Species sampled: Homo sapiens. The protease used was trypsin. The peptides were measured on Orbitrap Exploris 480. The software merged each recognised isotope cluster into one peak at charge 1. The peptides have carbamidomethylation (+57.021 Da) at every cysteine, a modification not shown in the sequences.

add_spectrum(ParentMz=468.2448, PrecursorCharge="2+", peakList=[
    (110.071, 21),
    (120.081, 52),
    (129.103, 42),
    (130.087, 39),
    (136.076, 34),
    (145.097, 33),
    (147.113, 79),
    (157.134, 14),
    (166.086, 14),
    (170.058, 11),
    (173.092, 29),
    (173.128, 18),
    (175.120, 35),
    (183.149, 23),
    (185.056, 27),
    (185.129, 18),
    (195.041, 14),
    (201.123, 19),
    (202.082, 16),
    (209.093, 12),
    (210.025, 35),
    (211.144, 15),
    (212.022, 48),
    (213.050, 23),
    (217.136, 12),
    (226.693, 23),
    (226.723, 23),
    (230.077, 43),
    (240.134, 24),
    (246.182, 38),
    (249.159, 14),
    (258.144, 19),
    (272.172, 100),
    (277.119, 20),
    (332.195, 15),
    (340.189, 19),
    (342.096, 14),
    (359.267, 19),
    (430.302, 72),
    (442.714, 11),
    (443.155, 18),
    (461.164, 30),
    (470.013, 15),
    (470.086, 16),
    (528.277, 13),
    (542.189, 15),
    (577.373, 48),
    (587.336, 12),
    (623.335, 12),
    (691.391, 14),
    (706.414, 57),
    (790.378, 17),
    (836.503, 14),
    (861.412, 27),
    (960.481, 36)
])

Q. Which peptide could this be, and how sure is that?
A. DNEFALVK - near certain

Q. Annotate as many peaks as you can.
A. 120.081 F immonium, 129.103 y1-H2O, 130.087 y1-NH3, 147.113 y1, 202.082 a2, 213.050 b2-NH3, 230.077 b2, 246.182 y2, 332.195 int(FAL), 342.096 b3-NH3, 359.267 y3, 430.302 y4, 577.373 y5, 706.414 y6

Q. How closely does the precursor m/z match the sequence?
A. The m/z calculates to 468.2453, so the error is -1.0 ppm.

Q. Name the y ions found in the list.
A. y1, y2, y3, y4, y5 and y6.